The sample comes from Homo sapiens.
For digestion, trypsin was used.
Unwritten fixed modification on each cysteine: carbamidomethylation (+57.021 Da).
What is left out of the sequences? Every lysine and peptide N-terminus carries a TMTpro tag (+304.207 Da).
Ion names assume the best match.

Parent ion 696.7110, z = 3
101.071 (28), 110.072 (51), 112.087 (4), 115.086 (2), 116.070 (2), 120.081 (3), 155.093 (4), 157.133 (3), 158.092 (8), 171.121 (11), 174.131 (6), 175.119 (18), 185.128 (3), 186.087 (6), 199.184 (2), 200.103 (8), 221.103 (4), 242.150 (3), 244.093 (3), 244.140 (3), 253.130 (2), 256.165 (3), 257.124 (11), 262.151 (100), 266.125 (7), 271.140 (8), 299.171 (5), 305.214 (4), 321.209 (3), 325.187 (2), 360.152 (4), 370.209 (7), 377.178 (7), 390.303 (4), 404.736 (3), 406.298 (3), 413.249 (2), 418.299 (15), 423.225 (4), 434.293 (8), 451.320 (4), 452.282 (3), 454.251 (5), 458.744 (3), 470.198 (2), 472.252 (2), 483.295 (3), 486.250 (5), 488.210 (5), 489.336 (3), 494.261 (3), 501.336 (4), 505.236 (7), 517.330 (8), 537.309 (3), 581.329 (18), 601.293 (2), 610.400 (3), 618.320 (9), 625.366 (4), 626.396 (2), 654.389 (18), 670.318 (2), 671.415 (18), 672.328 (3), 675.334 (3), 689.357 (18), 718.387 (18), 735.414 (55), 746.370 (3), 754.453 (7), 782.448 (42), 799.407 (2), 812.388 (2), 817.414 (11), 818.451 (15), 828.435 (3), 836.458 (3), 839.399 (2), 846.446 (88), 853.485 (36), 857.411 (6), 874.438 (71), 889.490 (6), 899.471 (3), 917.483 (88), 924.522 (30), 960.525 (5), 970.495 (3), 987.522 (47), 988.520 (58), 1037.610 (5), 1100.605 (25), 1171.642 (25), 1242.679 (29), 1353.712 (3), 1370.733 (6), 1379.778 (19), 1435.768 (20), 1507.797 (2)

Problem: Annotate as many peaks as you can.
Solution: 101.071: imm. Q, 110.072: imm. H, 112.087: imm. R-NH3, 157.133: int AL-CO, 158.092: y1-NH3, 175.119: y1, 185.128: int AL, 186.087: int GQ, 200.103: int QA, 242.150: int LQ, 244.093: int QD, 244.140: y2-H2O, 256.165: int AAL, 257.124: int GQA, 262.151: y2, 266.125: int HQ, 271.140: int QAA, 299.171: int LGQ, 305.214: intact tag, 360.152: y3-NH3, 370.209: int LGQA, 377.178: y3, 390.303: a1, 418.299: b1, 486.250: b6-NH3²⁺, 488.210: y4-NH3, 494.261: y9²⁺, 505.236: y4, 581.329: b2, 601.293: y5-NH3, 618.320: y5, 672.328: y6-NH3, 689.357: y6, 718.387: b3, 799.407: y7-H2O, 817.414: y7, 818.451: a4, 828.435: b4-H2O, 846.446: b4, 857.411: y8-NH3, 874.438: y8, 889.490: a5, 899.471: b5-H2O, 917.483: b5, 960.525: a6, 987.522: y9, 988.520: b6, 1100.605: y10, 1171.642: y11, 1242.679: y12, 1353.712: y13-NH3, 1370.733: y13, 1507.797: y14

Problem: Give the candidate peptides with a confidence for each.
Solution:
  LM(diox)HQAALLGQALQDSR - very likely, 90%

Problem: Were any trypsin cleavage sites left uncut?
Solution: None were missed.

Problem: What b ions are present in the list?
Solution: b1, b2, b3, b4, b5 and b6.

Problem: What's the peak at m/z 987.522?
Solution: m/z 987.522 = y9; the last 9 residues (LGQALQDSR), charge 1+.